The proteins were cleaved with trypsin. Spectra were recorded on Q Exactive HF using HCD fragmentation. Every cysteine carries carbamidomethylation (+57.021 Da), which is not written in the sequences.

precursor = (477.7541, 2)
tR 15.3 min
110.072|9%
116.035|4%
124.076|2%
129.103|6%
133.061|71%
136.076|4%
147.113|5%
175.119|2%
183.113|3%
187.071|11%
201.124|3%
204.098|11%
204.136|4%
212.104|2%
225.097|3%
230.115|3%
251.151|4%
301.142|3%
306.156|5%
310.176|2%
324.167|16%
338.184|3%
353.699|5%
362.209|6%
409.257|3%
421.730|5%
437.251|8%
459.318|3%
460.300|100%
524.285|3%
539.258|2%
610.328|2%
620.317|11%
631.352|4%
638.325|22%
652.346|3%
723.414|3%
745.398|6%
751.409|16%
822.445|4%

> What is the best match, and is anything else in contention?
VSHISNIAN
P(correct): 99%

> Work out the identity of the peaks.
110.072: immonium H, 116.035: y1-NH3+, 133.061: y1+, 183.113: int. IS-H2O, 187.071: y2-NH3+, 201.124: int. IS, 204.098: y2+, 225.097: int. SH, 251.151: int. HI, 306.156: b3-H2O+, 324.167: b3+, 338.184: int. SHI, 409.257: a4+, 437.251: b4+, 524.285: b5+, 610.328: a6+, 620.317: b6-H2O+, 638.325: b6+, 723.414: a7+, 751.409: b7+, 822.445: b8+

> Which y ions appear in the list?
y1 and y2.

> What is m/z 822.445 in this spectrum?
Peak m/z 822.445 -> b8+: the first 8 residues (VSHISNIA), charge 1+.

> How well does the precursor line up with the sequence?
The computed m/z is 477.7538; the error is therefore +0.6 ppm.